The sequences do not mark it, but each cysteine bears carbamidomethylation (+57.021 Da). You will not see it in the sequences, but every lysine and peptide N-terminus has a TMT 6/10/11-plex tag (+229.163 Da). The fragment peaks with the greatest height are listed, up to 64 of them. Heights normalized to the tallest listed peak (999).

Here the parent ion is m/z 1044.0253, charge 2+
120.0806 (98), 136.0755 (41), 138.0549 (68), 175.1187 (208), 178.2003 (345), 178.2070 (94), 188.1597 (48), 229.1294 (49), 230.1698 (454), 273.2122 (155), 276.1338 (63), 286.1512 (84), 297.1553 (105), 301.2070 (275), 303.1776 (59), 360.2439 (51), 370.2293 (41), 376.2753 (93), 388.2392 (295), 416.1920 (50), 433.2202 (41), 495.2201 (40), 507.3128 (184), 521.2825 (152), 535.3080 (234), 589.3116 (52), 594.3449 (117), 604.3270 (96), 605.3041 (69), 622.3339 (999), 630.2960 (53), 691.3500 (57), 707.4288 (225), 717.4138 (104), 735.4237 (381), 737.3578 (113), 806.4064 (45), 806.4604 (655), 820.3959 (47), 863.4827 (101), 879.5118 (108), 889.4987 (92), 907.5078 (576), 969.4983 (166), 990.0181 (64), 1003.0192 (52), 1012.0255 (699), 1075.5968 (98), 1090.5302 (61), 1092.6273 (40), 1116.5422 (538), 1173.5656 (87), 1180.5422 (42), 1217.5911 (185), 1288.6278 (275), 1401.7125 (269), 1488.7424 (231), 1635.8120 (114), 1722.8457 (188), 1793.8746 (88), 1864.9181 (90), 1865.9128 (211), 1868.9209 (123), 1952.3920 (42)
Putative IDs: {"ASFSLATPAQM(+15.99)DTAFQR": "99%"}
Precursor mass error: +0.2 ppm
Explained intensity: 80%
Bond coverage: 12 of 16
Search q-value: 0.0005
Protein match: Kynurenine/alpha-aminoadipate aminotransferase, mitochondrial (Aadat, Q9WVM8)
Protein positions: 400-416
Annotated peaks: 622.3339: b4 | 1012.0255: prec-CH4SO^2+ | 806.4604: b6 | 907.5078: b7 | 1116.5422: y10-CH4SO | 230.1698: tag ion | 735.4237: b5 | 388.2392: b2 | 301.2070: b1 | 1288.6278: y12-CH4SO | 1401.7125: y13-CH4SO | 535.3080: b3 | 1488.7424: y14-CH4SO | 707.4288: a5 | 175.1187: y1 | 1722.8457: y16-CH4SO | 1217.5911: y11-CH4SO | 507.3128: a3 | 273.2122: a1 | 521.2825: y4 | 594.3449: a4 | 1635.8120: y15-CH4SO | 737.3578: y6 | 879.5118: a7 | 297.1553: int(PAQ) | 717.4138: b5-H2O | 1075.5968: b9 | 120.0806: F immonium | 604.3270: b4-H2O | 889.4987: b7-H2O | 286.1512: y2-NH3 | 605.3041: y5-NH3 | 276.1338: int(FQ) | 303.1776: y2 | 360.2439: a2 | 820.3959: y7-CH4SO | 1180.5422: y10 | 370.2293: b2-H2O | 433.2202: y3-NH3

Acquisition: Species: Mus musculus. Recorded for this sample: run type: fraction series; material: liver; genotype: Hlcs floxed; time: 24 h fasted; tmt mix: eGFP-injected control and iCre-injected Hlcs liver knockout; fraction: 5. The enzyme used for digestion was trypsin. Spectra from Orbitrap Fusion Lumos, fragmentation method HCD.